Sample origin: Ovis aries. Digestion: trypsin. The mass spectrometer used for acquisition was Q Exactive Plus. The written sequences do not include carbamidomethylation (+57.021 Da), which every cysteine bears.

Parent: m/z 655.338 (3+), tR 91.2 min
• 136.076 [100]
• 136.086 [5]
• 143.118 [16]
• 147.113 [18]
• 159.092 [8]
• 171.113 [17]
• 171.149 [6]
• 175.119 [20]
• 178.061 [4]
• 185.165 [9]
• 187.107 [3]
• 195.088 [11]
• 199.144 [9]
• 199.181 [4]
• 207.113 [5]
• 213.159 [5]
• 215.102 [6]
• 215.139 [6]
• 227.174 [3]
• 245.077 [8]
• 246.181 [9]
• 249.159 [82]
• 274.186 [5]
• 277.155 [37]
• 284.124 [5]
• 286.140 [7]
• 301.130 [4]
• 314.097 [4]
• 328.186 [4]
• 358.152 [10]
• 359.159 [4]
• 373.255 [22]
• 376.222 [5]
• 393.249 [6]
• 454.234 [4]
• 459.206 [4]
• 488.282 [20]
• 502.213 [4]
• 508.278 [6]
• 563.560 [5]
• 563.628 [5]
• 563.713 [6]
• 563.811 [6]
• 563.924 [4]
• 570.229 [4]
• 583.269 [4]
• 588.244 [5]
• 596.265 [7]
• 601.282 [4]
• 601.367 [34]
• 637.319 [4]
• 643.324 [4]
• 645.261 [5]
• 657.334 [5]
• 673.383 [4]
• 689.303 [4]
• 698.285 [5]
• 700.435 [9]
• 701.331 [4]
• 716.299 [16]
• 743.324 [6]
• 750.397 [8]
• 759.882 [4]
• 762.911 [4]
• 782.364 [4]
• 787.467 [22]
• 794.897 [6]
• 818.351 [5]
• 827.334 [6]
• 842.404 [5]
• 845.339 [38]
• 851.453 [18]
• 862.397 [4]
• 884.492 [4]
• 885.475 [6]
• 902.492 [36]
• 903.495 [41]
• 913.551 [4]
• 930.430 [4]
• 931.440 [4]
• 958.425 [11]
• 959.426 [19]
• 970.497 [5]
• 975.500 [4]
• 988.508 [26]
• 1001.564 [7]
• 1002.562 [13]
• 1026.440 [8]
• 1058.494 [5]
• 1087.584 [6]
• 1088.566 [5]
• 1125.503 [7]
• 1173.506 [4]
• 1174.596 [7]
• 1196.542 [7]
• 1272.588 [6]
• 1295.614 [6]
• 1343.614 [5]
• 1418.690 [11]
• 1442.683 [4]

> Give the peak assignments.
[(147.113, "y1 +K"), (246.181, "y2 +V"), (393.249, "y3 +F"), (508.278, "y4 +D"), (637.319, "y5 +E"), (750.397, "y6 +L"), (851.453, "y7 +T"), (988.508, "y8 +H"), (1087.584, "y9 +V"), (1174.596, "y10 +S"), (1418.690, "y12 +DE"), (794.897, "y14^2+ +AV"), (277.155, "b2 +YL"), (376.222, "b3 +V"), (970.497, "y8-H2O"), (643.324, "y11-H2O^2+"), (701.331, "y12-NH3^2+"), (249.159, "a2"), (286.140, "internal AVD"), (459.206, "internal TLED"), (136.076, "imm(Y)")]

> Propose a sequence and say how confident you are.
YLVAVDESVHTLEDFVK (firm)

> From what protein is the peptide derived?
Adenylate kinase 7 (AK7, A0AC11BN33), residues 274 to 290.